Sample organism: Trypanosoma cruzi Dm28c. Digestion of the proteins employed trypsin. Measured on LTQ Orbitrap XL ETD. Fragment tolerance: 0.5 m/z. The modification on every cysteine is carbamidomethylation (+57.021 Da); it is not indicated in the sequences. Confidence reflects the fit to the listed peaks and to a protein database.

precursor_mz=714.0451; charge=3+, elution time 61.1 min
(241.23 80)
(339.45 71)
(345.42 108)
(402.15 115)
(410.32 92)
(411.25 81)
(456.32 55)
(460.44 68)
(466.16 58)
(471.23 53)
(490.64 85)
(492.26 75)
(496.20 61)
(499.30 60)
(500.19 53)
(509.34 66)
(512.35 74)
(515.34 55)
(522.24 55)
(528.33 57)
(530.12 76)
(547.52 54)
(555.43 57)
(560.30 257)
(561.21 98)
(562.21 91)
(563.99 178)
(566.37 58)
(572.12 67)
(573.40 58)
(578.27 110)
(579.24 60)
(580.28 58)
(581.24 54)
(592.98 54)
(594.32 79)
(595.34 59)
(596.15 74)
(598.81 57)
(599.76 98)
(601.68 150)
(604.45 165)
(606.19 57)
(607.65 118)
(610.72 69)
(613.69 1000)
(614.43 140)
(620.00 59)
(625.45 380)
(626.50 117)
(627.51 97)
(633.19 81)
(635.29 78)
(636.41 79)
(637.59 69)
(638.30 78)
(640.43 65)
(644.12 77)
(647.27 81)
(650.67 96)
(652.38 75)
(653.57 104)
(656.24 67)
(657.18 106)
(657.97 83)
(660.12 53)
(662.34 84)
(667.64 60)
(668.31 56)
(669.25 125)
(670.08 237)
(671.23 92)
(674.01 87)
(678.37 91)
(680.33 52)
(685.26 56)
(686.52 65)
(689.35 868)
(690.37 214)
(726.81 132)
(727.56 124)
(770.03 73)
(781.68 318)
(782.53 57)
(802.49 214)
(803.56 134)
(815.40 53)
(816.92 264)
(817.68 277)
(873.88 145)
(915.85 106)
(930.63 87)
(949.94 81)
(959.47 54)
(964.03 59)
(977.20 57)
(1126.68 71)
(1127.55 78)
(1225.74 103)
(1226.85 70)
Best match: APQIPNFETQVLLPAM[Oxidation]GAAR [0.90]
Modifications: oxidation on M16
Chemical formula: C95H154N26O28S
Precursor error: -0.6 ppm
Backbone bonds with an ion: 7 of 19
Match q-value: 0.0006
Assignments:
b11++	613.69
y7	689.35
y15++	817.68
b12++	670.08
y8	802.49
y7 isotope	690.37
b10++	563.99
b6-NH3 or b11-H2O++	604.45
y8 isotope	803.56
b13++	726.81
y7++	345.42
b11	1225.74
b4	410.32
b10	1126.68
b11 isotope	1226.85
y11++	572.12